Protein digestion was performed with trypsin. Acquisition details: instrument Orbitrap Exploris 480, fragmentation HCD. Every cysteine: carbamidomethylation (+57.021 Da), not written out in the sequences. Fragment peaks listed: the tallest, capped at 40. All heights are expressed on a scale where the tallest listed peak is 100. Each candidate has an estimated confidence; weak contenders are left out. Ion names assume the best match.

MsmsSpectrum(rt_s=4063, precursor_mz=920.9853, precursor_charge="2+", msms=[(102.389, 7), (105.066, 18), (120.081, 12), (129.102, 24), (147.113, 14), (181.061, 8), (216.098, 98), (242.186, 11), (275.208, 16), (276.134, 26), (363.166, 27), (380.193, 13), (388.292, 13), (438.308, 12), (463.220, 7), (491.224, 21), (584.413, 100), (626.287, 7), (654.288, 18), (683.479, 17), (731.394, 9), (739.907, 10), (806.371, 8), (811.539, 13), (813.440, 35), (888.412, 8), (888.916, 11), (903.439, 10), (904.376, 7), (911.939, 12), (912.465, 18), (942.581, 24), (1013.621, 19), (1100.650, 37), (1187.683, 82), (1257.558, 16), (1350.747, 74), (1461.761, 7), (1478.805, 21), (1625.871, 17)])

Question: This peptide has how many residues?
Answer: Residue count: 16.

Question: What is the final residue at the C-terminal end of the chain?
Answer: Lysine (K)

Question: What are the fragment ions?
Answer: 147.11 y1 +K, 275.21 y2 +K, 388.29 y3 +L, 584.41 y5 +PV, 683.48 y6 +V, 811.54 y7 +Q, 942.58 y8 +M, 1013.62 y9 +A, 1100.65 y10 +S, 1187.68 y11 +S, 1350.75 y12 +Y, 1478.81 y13 +Q, 739.91 y13(2+), 1625.87 y14 +F, 813.44 y14(2+), 216.10 b2 +SQ, 363.17 b3 +F, 491.22 b4 +Q, 654.29 b5 +Y, 1257.56 b11, 129.10 y1-H2O, 731.39 y13-NH3(2+), 912.47 p-NH3(2+), 242.19 internal LK, 276.13 internal QF, 438.31 internal PVLK, 120.08 imm F

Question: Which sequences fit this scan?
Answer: SQFQYSSAMQVPVLKK
Confidence: 99%